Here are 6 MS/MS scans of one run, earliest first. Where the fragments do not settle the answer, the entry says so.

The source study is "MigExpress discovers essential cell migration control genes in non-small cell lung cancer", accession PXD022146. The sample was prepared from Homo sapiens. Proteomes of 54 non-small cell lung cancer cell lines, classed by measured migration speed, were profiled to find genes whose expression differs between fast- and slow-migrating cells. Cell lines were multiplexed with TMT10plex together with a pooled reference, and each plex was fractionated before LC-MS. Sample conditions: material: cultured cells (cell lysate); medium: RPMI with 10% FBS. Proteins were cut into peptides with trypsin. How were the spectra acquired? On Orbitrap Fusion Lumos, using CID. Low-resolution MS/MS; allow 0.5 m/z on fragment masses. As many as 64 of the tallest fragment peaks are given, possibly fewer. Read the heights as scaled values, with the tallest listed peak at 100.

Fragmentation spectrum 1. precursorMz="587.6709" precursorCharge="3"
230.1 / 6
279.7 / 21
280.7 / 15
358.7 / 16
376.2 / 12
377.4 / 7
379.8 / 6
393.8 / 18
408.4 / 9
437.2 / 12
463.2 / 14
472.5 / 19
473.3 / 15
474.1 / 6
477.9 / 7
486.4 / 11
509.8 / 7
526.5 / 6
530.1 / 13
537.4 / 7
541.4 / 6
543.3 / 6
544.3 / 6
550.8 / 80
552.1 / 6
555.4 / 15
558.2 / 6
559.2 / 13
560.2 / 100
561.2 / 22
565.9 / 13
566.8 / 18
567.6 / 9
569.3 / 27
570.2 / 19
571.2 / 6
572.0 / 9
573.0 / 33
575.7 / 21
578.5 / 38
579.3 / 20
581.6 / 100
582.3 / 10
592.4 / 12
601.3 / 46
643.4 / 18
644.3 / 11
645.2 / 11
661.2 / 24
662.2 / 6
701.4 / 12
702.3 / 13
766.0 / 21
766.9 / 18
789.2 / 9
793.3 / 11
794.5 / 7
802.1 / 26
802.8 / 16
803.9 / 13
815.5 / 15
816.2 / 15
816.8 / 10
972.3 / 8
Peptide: [TMT6plex]-GRDVESVQTPSK[TMT6plex] - 99%
Mods: a TMT 6/10/11-plex tag on the N-terminus and a TMT 6/10/11-plex tag on K12 | Backbone bonds with an ion: 7 of 11 | Protein: Proliferation marker protein Ki-67 (MKI67, P46013)
Annotated peaks:
230.1 / 6 "n/a"
279.7 / 21 "b3²⁺"
280.7 / 15 "n/a"
358.7 / 16 "n/a"
376.2 / 12 "y1"
377.4 / 7 "n/a"
379.8 / 6 "n/a"
393.8 / 18 "b5²⁺"
408.4 / 9 "n/a"
437.2 / 12 "b6²⁺"
463.2 / 14 "y2"
472.5 / 19 "n/a"
473.3 / 15 "n/a"
474.1 / 6 "n/a"
477.9 / 7 "b7-H2O²⁺"
486.4 / 11 "n/a"
509.8 / 7 "n/a"
526.5 / 6 "n/a"
530.1 / 13 "n/a"
537.4 / 7 "n/a"
541.4 / 6 "n/a"
543.3 / 6 "y3-NH3"
544.3 / 6 "n/a"
550.8 / 80 "b8²⁺"
552.1 / 6 "n/a"
555.4 / 15 "n/a"
558.2 / 6 "b3"
559.2 / 13 "n/a"
560.2 / 100 "y3"
561.2 / 22 "y3 isotope"
565.9 / 13 "n/a"
566.8 / 18 "n/a"
567.6 / 9 "n/a"
569.3 / 27 "n/a"
570.2 / 19 "n/a"
571.2 / 6 "n/a"
572.0 / 9 "n/a"
573.0 / 33 "n/a"
575.7 / 21 "n/a"
578.5 / 38 "n/a"
579.3 / 20 "n/a"
581.6 / 100 "prec-H2O³⁺"
582.3 / 10 "n/a"
592.4 / 12 "n/a"
601.3 / 46 "b9²⁺"
643.4 / 18 "y4-H2O"
644.3 / 11 "n/a"
645.2 / 11 "n/a"
661.2 / 24 "y4"
662.2 / 6 "y4 isotope"
701.4 / 12 "n/a"
702.3 / 13 "n/a"
766.0 / 21 "n/a"
766.9 / 18 "n/a"
789.2 / 9 "n/a"
793.3 / 11 "n/a"
794.5 / 7 "n/a"
802.1 / 26 "n/a"
802.8 / 16 "n/a"
803.9 / 13 "n/a"
815.5 / 15 "n/a"
816.2 / 15 "n/a"
816.8 / 10 "n/a"
972.3 / 8 "n/a"

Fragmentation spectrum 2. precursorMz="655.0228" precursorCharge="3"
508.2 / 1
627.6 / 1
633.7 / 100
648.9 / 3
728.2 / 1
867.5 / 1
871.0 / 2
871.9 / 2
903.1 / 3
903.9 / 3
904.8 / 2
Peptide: [TMT6plex]-YDEMVESM[Oxidation]K[TMT6plex]K[TMT6plex] - 50%; [TMT6plex]-YDEM[Oxidation]VESMK[TMT6plex]K[TMT6plex] - 10%
Annotated peaks, taking the likeliest candidate:
508.2 / 1 "n/a"
627.6 / 1 "n/a"
633.7 / 100 "n/a"
648.9 / 3 "prec-H2O³⁺"
728.2 / 1 "n/a"
867.5 / 1 "b5"
871.0 / 2 "n/a"
871.9 / 2 "n/a"
903.1 / 3 "n/a"
903.9 / 3 "n/a"
904.8 / 2 "n/a"

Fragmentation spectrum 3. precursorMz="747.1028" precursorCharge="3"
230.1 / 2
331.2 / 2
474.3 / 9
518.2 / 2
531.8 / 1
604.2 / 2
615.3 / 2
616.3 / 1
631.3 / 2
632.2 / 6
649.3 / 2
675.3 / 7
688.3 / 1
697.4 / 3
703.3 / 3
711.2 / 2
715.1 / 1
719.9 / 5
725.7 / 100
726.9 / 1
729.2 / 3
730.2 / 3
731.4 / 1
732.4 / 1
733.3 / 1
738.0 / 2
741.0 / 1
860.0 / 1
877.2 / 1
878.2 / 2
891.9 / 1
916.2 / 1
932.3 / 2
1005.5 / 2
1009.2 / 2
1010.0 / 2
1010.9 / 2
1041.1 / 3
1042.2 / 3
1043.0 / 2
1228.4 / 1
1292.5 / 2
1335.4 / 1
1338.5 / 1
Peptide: [TMT6plex]-NLM[Oxidation]IETTEDTIK[TMT6plex]K[TMT6plex] - 90%
Mods: a TMT 6/10/11-plex tag on the N-terminus, oxidation on M3, a TMT 6/10/11-plex tag on K12 and a TMT 6/10/11-plex tag on K13 | Backbone bonds with an ion: 0 of 12 | Protein: RNA-binding protein 47 (RBM47, A0AV96)
Annotated peaks:
230.1 / 2 "n/a"
331.2 / 2 "n/a"
474.3 / 9 "b6²⁺ or y4²⁺"
518.2 / 2 "n/a"
531.8 / 1 "n/a"
604.2 / 2 "n/a"
615.3 / 2 "n/a"
616.3 / 1 "n/a"
631.3 / 2 "n/a"
632.2 / 6 "n/a"
649.3 / 2 "n/a"
675.3 / 7 "n/a"
688.3 / 1 "n/a"
697.4 / 3 "n/a"
703.3 / 3 "n/a"
711.2 / 2 "n/a"
715.1 / 1 "n/a"
719.9 / 5 "n/a"
725.7 / 100 "n/a"
726.9 / 1 "n/a"
729.2 / 3 "n/a"
730.2 / 3 "n/a"
731.4 / 1 "n/a"
732.4 / 1 "n/a"
733.3 / 1 "n/a"
738.0 / 2 "n/a"
741.0 / 1 "n/a"
860.0 / 1 "n/a"
877.2 / 1 "n/a"
878.2 / 2 "n/a"
891.9 / 1 "n/a"
916.2 / 1 "n/a"
932.3 / 2 "n/a"
1005.5 / 2 "n/a"
1009.2 / 2 "n/a"
1010.0 / 2 "n/a"
1010.9 / 2 "n/a"
1041.1 / 3 "n/a"
1042.2 / 3 "n/a"
1043.0 / 2 "n/a"
1228.4 / 1 "n/a"
1292.5 / 2 "n/a"
1335.4 / 1 "n/a"
1338.5 / 1 "n/a"

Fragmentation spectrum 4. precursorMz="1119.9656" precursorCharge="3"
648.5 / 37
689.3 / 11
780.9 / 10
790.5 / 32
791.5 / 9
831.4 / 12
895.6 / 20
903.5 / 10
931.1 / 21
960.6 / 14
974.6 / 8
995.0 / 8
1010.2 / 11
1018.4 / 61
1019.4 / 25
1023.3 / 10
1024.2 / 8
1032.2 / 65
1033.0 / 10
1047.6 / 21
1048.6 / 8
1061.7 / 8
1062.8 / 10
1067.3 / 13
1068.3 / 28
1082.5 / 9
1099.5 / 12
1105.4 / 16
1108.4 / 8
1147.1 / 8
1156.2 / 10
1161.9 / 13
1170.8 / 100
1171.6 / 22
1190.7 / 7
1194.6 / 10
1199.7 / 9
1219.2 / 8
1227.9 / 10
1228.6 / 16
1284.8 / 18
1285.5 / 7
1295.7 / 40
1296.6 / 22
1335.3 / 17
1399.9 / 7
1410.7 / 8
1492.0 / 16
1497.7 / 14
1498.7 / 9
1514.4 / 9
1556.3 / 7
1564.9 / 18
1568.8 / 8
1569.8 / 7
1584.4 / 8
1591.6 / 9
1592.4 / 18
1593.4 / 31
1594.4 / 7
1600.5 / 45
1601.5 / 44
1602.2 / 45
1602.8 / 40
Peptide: [TMT6plex]-TTQETIDK[TMT6plex]TANQASDTFSGIGK[TMT6plex]K[TMT6plex] - 99%
Mods: a TMT 6/10/11-plex tag on the N-terminus, a TMT 6/10/11-plex tag on K8, a TMT 6/10/11-plex tag on K22 and a TMT 6/10/11-plex tag on K23 | Backbone bonds with an ion: 14 of 22 | Protein: Adipogenesis regulatory factor (ADIRF, Q15847)
Annotated peaks:
648.5 / 37 "y8²⁺"
689.3 / 11 "b4"
780.9 / 10 "y16³⁺"
790.5 / 32 "y3"
791.5 / 9 "y3 isotope"
831.4 / 12 "b11²⁺"
895.6 / 20 "b12²⁺"
903.5 / 10 "y4 or b6"
931.1 / 21 "b13²⁺"
960.6 / 14 "y5"
974.6 / 8 "b14²⁺"
995.0 / 8 "b22³⁺"
1010.2 / 11 "y22³⁺"
1018.4 / 61 "b7"
1019.4 / 25 "b7 isotope"
1023.3 / 10 "n/a"
1024.2 / 8 "n/a"
1032.2 / 65 "b15²⁺"
1033.0 / 10 "n/a"
1047.6 / 21 "y6"
1048.6 / 8 "y6 isotope"
1061.7 / 8 "n/a"
1062.8 / 10 "n/a"
1067.3 / 13 "n/a"
1068.3 / 28 "n/a"
1082.5 / 9 "b16²⁺"
1099.5 / 12 "n/a"
1105.4 / 16 "n/a"
1108.4 / 8 "n/a"
1147.1 / 8 "b17-H2O²⁺"
1156.2 / 10 "b17²⁺"
1161.9 / 13 "n/a"
1170.8 / 100 "y16²⁺"
1171.6 / 22 "n/a"
1190.7 / 7 "b18-H2O²⁺"
1194.6 / 10 "y7"
1199.7 / 9 "b18²⁺"
1219.2 / 8 "b19-H2O²⁺ or y17-H2O²⁺"
1227.9 / 10 "b19²⁺ or y17²⁺"
1228.6 / 16 "n/a"
1284.8 / 18 "y18²⁺ or b20²⁺"
1285.5 / 7 "n/a"
1295.7 / 40 "y8"
1296.6 / 22 "y8 isotope"
1335.3 / 17 "y19²⁺"
1399.9 / 7 "y20²⁺"
1410.7 / 8 "y9"
1492.0 / 16 "b22²⁺"
1497.7 / 14 "y10"
1498.7 / 9 "y10 isotope"
1514.4 / 9 "y22²⁺"
1556.3 / 7 "n/a"
1564.9 / 18 "n/a"
1568.8 / 8 "y11"
1569.8 / 7 "y11 isotope"
1584.4 / 8 "n/a"
1591.6 / 9 "n/a"
1592.4 / 18 "n/a"
1593.4 / 31 "n/a"
1594.4 / 7 "n/a"
1600.5 / 45 "n/a"
1601.5 / 44 "n/a"
1602.2 / 45 "n/a"
1602.8 / 40 "n/a"

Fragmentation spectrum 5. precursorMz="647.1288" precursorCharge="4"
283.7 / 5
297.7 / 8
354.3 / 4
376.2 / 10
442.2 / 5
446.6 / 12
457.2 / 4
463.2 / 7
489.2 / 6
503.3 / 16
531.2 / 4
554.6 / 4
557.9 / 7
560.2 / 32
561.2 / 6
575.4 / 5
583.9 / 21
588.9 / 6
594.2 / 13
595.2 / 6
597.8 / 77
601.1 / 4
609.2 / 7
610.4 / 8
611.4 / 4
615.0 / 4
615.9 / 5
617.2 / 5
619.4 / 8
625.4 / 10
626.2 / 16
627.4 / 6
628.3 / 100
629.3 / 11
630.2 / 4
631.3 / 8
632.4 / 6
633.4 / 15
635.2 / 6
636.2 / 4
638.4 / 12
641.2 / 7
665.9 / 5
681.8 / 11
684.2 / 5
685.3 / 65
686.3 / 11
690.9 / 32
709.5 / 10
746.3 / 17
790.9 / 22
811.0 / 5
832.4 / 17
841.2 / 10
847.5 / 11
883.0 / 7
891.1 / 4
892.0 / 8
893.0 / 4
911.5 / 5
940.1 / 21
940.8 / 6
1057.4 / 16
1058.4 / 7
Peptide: [TMT6plex]-QVHIGQLYSTDK[TMT6plex]LIIENR - 99%
Mods: a TMT 6/10/11-plex tag on the N-terminus and a TMT 6/10/11-plex tag on K12 | Backbone bonds with an ion: 10 of 17 | Protein: LYR motif-containing protein 4 (LYRM4, Q9HD34)
Annotated peaks:
283.7 / 5 "n/a"
297.7 / 8 "n/a"
354.3 / 4 "n/a"
376.2 / 10 "n/a"
442.2 / 5 "n/a"
446.6 / 12 "b6²⁺"
457.2 / 4 "b2"
463.2 / 7 "n/a"
489.2 / 6 "n/a"
503.3 / 16 "b7²⁺"
531.2 / 4 "y4"
554.6 / 4 "n/a"
557.9 / 7 "n/a"
560.2 / 32 "n/a"
561.2 / 6 "n/a"
575.4 / 5 "n/a"
583.9 / 21 "n/a"
588.9 / 6 "n/a"
594.2 / 13 "b3"
595.2 / 6 "b3 isotope"
597.8 / 77 "n/a"
601.1 / 4 "n/a"
609.2 / 7 "n/a"
610.4 / 8 "b12³⁺"
611.4 / 4 "n/a"
615.0 / 4 "n/a"
615.9 / 5 "n/a"
617.2 / 5 "n/a"
619.4 / 8 "b9-H2O²⁺"
625.4 / 10 "n/a"
626.2 / 16 "n/a"
627.4 / 6 "n/a"
628.3 / 100 "b9²⁺"
629.3 / 11 "n/a"
630.2 / 4 "n/a"
631.3 / 8 "n/a"
632.4 / 6 "n/a"
633.4 / 15 "n/a"
635.2 / 6 "n/a"
636.2 / 4 "n/a"
638.4 / 12 "n/a"
641.2 / 7 "n/a"
665.9 / 5 "y9²⁺"
681.8 / 11 "n/a"
684.2 / 5 "n/a"
685.3 / 65 "n/a"
686.3 / 11 "n/a"
690.9 / 32 "n/a"
709.5 / 10 "y10²⁺"
746.3 / 17 "n/a"
790.9 / 22 "y11²⁺"
811.0 / 5 "n/a"
832.4 / 17 "n/a"
841.2 / 10 "n/a"
847.5 / 11 "y12²⁺"
883.0 / 7 "n/a"
891.1 / 4 "n/a"
892.0 / 8 "n/a"
893.0 / 4 "n/a"
911.5 / 5 "y13²⁺"
940.1 / 21 "y14²⁺"
940.8 / 6 "n/a"
1057.4 / 16 "n/a"
1058.4 / 7 "n/a"

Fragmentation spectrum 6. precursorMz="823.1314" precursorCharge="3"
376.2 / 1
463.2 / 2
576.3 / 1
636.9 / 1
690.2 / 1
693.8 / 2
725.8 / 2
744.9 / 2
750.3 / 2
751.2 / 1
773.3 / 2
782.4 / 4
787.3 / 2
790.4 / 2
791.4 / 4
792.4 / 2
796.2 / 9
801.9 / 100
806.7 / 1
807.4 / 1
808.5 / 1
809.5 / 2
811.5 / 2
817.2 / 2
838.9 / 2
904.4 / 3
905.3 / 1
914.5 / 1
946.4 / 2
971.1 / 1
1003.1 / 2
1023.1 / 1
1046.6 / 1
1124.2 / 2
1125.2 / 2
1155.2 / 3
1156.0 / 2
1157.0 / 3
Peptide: [TMT6plex]-EM[Oxidation]TNEEK[TMT6plex]NIITNLSK[TMT6plex] - 90%
Mods: a TMT 6/10/11-plex tag on the N-terminus, oxidation on M2, a TMT 6/10/11-plex tag on K7 and a TMT 6/10/11-plex tag on K15 | Backbone bonds with an ion: 5 of 14 | Protein: DNA topoisomerase 1 (TOP1, P11387)
Annotated peaks:
376.2 / 1 "n/a"
463.2 / 2 "n/a"
576.3 / 1 "n/a"
636.9 / 1 "n/a"
690.2 / 1 "n/a"
693.8 / 2 "n/a"
725.8 / 2 "b8²⁺"
744.9 / 2 "y9²⁺"
750.3 / 2 "n/a"
751.2 / 1 "n/a"
773.3 / 2 "n/a"
782.4 / 4 "b9²⁺"
787.3 / 2 "n/a"
790.4 / 2 "n/a"
791.4 / 4 "y5"
792.4 / 2 "y5 isotope"
796.2 / 9 "n/a"
801.9 / 100 "n/a"
806.7 / 1 "n/a"
807.4 / 1 "n/a"
808.5 / 1 "n/a"
809.5 / 2 "y10²⁺"
811.5 / 2 "n/a"
817.2 / 2 "n/a"
838.9 / 2 "n/a"
904.4 / 3 "y6"
905.3 / 1 "y6 isotope"
914.5 / 1 "n/a"
946.4 / 2 "n/a"
971.1 / 1 "n/a"
1003.1 / 2 "n/a"
1023.1 / 1 "n/a"
1046.6 / 1 "n/a"
1124.2 / 2 "n/a"
1125.2 / 2 "n/a"
1155.2 / 3 "n/a"
1156.0 / 2 "n/a"
1157.0 / 3 "n/a"